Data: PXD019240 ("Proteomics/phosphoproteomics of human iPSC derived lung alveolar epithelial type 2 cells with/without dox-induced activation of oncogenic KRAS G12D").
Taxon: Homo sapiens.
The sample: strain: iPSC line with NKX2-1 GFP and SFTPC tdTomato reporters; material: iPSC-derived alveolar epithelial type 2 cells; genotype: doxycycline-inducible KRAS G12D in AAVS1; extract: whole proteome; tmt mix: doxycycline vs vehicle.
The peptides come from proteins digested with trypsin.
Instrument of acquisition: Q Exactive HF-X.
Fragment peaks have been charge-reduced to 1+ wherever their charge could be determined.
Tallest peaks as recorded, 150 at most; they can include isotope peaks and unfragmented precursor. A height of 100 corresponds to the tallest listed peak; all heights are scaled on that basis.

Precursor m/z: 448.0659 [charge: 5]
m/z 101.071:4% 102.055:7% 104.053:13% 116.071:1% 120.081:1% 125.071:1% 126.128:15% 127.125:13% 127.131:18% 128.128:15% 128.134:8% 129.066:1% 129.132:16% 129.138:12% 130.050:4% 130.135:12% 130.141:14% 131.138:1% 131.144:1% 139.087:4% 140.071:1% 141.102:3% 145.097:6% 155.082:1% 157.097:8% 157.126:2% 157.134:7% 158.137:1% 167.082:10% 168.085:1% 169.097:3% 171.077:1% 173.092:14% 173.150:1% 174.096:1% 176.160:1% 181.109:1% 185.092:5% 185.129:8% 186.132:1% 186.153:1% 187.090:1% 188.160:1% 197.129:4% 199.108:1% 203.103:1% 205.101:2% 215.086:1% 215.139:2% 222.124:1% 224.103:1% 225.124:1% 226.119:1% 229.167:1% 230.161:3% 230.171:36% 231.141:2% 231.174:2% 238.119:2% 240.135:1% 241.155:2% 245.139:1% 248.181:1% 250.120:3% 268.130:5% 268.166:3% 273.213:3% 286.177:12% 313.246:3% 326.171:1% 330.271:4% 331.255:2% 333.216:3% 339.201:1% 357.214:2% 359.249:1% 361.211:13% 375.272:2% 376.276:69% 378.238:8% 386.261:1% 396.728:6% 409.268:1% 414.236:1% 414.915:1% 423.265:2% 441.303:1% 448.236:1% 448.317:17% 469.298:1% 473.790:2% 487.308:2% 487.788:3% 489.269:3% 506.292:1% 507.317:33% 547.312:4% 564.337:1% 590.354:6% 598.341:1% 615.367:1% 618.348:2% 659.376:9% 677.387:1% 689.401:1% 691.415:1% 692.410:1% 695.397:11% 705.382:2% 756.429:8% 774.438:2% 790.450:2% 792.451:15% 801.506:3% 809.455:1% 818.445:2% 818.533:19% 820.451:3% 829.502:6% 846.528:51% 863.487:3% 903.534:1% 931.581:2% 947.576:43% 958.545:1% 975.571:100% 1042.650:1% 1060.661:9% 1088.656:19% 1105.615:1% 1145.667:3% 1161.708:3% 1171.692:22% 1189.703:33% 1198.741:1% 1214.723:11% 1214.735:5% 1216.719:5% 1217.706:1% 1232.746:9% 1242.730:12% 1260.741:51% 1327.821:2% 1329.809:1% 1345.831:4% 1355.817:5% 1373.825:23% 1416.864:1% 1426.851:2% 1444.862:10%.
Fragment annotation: y1 +K(tmt) 376.28, y2 +M 507.32, y4 +ST 695.40, y5 +P 792.45, y5²⁺ 396.73, y6 +A 863.49, b1 +(tmt)-M 361.21, b2 +Q 489.27, b3 +K(tmt) 846.53, b4 +E 975.57, b5 +I 1088.66, b6 +T 1189.70, b7 +A 1260.74, b8 +L 1373.83, b9 +A 1444.86, y1-NH3 359.25, y3-H2O 590.35, y4-H2O 677.39, y4-H2O²⁺ 339.20, y5-H2O 774.44, b3-NH3 829.50, b4-NH3 958.55, b6-H2O 1171.69, b7-H2O 1242.73, b8-H2O 1355.82, b9-H2O 1426.85, a1 333.22, a3 818.53, a4 947.58, a5 1060.66, a6 1161.71, a7 1232.75, a8 1345.83, a9 1416.86, internal AP-CO 141.10, internal TA-CO 145.10, internal TA-H2O 155.08, internal PS-CO 157.10, internal AL-CO 157.13, internal PS-H2O 167.08, internal AP 169.10, internal TA 173.09, internal PS 185.09, internal AL 185.13, internal IT-H2O 197.13, internal IT 215.14, internal ITA-H2O 268.17, internal ITA 286.18, internal TALA 357.21, internal K(tmt)E-H2O 469.30, internal K(tmt)E 487.31, internal QK(tmt)E 615.37, immonium Q 101.07, immonium E 102.06, immonium M 104.05, whole tag 230.17, reporter 126.13, reporter 127.13, reporter 127.13, reporter 128.13, reporter 128.13, reporter 129.13, reporter 129.14, reporter 130.14, reporter 130.14, reporter 131.14, reporter 131.14, internal AL-CO isotope 158.14, internal PS-H2O isotope 168.09, internal TA isotope 174.10, internal AL isotope 186.13, whole tag isotope 231.17
ID: (tmt)-MQK(tmt)EITALAPSTMK(tmt) - 0.99
Molecular formula: C90[13C]12H177N20[15N]3O27S2
Calculated monoisotopic mass: 2235.2939 Da
Matched intensity: 84%
Bond coverage: 12 of 13
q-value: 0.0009
Observed mass: 2235.293 Da